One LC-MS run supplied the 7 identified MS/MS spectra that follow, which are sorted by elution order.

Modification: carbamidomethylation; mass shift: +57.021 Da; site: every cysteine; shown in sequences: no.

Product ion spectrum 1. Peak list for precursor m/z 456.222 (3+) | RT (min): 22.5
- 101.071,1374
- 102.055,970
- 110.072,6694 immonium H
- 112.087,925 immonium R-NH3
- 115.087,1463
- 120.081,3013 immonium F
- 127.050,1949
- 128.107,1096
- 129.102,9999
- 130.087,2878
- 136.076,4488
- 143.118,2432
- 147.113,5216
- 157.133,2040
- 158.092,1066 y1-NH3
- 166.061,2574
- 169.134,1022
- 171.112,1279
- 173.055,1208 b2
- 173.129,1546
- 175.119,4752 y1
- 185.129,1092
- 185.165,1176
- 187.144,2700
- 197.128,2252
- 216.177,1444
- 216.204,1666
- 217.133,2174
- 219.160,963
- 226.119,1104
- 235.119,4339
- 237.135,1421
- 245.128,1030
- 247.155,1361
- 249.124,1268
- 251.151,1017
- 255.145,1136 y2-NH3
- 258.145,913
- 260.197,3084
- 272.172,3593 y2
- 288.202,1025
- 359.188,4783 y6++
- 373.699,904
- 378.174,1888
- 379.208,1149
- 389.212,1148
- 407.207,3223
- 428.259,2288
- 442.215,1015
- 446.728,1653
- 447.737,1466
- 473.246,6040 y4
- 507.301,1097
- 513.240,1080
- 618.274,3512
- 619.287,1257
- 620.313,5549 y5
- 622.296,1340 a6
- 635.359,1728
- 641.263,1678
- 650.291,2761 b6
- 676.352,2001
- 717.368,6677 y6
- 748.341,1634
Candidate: GDDKPHPFSNPR, probability 0.99

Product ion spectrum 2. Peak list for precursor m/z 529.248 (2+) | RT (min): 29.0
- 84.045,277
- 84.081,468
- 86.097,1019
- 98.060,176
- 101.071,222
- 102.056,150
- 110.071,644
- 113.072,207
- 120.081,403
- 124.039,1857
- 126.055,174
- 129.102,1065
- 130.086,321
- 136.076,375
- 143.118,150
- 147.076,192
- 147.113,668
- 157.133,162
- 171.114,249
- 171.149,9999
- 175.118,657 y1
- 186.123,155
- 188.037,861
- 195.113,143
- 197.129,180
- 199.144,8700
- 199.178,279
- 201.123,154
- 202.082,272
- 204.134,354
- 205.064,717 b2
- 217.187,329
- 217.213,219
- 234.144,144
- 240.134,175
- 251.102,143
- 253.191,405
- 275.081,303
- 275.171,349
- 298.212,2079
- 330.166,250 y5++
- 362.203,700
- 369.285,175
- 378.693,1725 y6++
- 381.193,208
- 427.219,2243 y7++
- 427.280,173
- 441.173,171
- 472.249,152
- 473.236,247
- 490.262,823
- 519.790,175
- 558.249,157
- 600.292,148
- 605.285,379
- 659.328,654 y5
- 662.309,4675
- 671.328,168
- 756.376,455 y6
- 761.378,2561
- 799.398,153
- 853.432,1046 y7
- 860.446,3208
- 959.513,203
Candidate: GM[Oxidation]PPPSNWR, probability 0.90
Probable co-eluting peptide: VVVVGDQSAGK (2+), giving y1 147.113, b2 199.144, y2 204.134, y3 275.171, b3 298.212, y4 362.203, y5 490.262, y6 605.285, y7 662.309, y8 761.378, y9 860.446, y10 959.513

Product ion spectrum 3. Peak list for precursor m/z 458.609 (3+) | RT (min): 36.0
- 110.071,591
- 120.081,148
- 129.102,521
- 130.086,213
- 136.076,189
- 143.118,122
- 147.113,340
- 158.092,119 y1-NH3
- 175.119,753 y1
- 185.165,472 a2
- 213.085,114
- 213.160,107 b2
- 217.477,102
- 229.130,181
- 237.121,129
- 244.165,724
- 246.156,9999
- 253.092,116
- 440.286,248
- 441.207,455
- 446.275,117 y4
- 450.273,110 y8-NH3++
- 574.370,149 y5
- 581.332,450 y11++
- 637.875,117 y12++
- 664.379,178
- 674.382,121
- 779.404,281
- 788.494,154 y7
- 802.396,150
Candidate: VIGSTQTIKGITR, probability 0.90

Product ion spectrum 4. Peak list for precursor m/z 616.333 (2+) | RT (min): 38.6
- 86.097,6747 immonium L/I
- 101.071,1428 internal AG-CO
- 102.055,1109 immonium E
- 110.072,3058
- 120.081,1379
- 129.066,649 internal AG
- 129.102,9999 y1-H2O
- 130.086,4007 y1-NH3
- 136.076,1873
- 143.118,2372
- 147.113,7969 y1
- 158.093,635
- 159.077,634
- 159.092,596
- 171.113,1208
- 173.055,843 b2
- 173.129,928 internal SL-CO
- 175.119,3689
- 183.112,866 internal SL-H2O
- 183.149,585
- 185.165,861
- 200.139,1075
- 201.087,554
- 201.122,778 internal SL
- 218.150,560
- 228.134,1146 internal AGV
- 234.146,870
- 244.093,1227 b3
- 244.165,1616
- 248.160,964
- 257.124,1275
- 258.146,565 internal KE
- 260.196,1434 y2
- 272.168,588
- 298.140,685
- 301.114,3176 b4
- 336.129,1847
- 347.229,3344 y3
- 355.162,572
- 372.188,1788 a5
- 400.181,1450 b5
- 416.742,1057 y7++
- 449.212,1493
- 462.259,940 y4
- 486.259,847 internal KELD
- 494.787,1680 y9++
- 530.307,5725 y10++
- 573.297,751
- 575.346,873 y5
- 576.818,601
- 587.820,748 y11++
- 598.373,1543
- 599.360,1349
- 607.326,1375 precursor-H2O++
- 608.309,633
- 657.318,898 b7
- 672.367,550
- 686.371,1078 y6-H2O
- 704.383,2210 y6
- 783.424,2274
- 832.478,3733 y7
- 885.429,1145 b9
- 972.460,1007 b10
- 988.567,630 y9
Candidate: GDAGVKELDSLK, probability 0.99

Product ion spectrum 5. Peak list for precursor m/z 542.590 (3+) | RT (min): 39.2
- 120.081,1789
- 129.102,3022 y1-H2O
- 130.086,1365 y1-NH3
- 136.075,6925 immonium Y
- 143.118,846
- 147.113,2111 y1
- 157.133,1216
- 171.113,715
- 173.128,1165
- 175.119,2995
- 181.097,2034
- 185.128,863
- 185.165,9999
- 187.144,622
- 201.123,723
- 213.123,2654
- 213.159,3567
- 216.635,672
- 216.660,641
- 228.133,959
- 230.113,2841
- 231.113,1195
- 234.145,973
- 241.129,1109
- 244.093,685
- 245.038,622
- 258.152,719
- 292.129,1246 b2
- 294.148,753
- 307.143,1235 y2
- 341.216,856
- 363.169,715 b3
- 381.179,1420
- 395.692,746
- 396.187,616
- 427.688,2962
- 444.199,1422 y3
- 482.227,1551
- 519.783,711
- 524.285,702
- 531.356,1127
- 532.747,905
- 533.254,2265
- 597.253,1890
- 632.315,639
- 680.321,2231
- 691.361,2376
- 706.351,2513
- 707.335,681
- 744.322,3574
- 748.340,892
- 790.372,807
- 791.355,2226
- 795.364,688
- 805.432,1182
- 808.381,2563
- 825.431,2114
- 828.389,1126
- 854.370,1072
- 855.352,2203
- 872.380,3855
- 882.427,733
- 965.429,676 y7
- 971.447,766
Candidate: YQALGQCVYVHCK, probability 0.99
Probable co-eluting peptide: LVQFDTSM[Oxidation]K (2+), giving b2 213.159, y2 294.148, b3 341.216, y3 381.179, y4 482.227, y5 597.253, y6 744.322, y7 872.380, y8 971.447

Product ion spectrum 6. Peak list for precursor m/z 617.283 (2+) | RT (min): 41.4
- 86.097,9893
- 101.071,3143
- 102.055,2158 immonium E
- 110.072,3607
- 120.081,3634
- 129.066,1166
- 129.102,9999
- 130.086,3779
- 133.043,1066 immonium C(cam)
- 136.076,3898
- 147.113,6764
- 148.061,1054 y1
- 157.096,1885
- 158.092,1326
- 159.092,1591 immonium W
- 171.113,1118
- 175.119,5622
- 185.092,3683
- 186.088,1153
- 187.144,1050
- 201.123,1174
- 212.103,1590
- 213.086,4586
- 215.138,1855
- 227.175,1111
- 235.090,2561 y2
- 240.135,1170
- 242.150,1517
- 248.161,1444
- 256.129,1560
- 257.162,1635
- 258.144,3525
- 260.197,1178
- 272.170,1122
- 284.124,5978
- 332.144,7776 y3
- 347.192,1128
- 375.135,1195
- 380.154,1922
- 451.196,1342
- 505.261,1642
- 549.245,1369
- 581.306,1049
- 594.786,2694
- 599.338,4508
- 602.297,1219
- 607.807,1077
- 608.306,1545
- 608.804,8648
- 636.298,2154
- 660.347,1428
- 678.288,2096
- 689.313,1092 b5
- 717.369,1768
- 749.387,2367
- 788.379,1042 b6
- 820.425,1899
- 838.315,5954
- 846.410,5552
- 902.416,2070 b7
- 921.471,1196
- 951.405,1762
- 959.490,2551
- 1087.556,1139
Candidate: WKDCVVNPSE, probability 0.90
Probable co-eluting peptide: QGGATALMSAAEK (2+), giving y1 147.113, b2 186.088, y3 347.192, y5 505.261, y6 636.298, y7 749.387, y8 820.425, y9 921.471

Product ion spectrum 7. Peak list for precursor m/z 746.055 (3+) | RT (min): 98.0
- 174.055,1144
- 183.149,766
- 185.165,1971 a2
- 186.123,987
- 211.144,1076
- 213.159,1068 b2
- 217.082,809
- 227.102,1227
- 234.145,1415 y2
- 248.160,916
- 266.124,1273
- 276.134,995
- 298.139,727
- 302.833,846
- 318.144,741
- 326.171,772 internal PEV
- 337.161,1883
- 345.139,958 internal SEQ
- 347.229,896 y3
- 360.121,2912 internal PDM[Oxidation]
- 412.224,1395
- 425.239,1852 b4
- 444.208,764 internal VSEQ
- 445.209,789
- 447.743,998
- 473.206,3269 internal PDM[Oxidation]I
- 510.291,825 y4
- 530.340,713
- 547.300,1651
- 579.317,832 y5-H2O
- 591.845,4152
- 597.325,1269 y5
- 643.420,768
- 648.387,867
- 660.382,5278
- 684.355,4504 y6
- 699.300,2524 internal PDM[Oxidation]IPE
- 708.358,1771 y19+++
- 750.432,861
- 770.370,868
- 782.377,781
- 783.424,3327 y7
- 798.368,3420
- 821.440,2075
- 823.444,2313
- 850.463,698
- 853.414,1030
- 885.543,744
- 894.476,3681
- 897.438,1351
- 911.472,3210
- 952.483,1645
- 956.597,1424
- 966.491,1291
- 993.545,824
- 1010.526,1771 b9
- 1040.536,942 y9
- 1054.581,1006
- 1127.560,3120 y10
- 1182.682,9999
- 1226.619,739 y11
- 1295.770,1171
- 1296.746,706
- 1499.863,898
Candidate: LVPDM[Oxidation]IPEVVSEQVSSYLSK, probability 0.99

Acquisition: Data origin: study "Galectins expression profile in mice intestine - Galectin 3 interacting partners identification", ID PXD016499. The material is from Mus musculus. Proteolysis was carried out with trypsin. Ion dissociation was performed by HCD.